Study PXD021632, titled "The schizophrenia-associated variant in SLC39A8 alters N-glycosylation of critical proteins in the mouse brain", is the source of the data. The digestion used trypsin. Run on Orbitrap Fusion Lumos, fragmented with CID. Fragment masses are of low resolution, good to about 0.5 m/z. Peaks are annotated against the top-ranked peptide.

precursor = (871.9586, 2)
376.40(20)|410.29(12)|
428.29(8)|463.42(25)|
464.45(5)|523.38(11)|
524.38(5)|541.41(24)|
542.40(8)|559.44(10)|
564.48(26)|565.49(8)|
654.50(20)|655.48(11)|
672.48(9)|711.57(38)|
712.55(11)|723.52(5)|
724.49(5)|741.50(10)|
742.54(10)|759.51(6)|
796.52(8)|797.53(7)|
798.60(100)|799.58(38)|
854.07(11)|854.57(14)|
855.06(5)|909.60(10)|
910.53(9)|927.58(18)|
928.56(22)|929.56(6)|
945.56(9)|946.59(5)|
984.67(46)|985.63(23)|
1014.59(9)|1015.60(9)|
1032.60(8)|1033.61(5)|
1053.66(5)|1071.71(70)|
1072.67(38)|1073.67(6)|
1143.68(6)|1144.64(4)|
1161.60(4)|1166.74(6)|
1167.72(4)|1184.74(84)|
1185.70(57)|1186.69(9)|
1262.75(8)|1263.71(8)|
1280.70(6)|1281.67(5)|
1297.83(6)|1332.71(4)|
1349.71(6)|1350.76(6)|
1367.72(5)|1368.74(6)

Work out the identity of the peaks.
  376.40 y1+ +K(+229.16)
  463.42 y2+ +S
  564.48 y3+ +T
  711.57 y4+ +F
  798.60 y5+ +S
  984.67 y6+ +W
  1071.71 y7+ +S
  1184.74 y8+ +L
  1297.83 y9+ +I
  559.44 b5+
  672.48 b6+ +L
  759.51 b7+ +S
  945.56 b8+ +W
  1032.60 b9+ +S
  1280.70 b11+ +FT
  1367.72 b12+ +S
  1053.66 y7-H2O+
  1166.74 y8-H2O+
  428.29 b4-H2O+
  541.41 b5-H2O+
  654.50 b6-H2O+
  741.50 b7-H2O+
  927.58 b8-H2O+
  928.56 b8-NH3+
  1014.59 b9-H2O+
  1161.60 b10-H2O+
  1262.75 b11-H2O+
  1349.71 b12-H2O+
  1350.76 b12-NH3+
  464.45 y2+ isotope
  565.49 y3+ isotope
  712.55 y4+ isotope
  799.58 y5+ isotope
  929.56 b8-NH3+ isotope
  946.59 b8+ isotope
  985.63 y6+ isotope
  1033.61 b9+ isotope
  1072.67 y7+ isotope
  1185.70 y8+ isotope
  1281.67 b11+ isotope

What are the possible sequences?
ETNTILSWSFTSK(+229.16) (confidence 99%)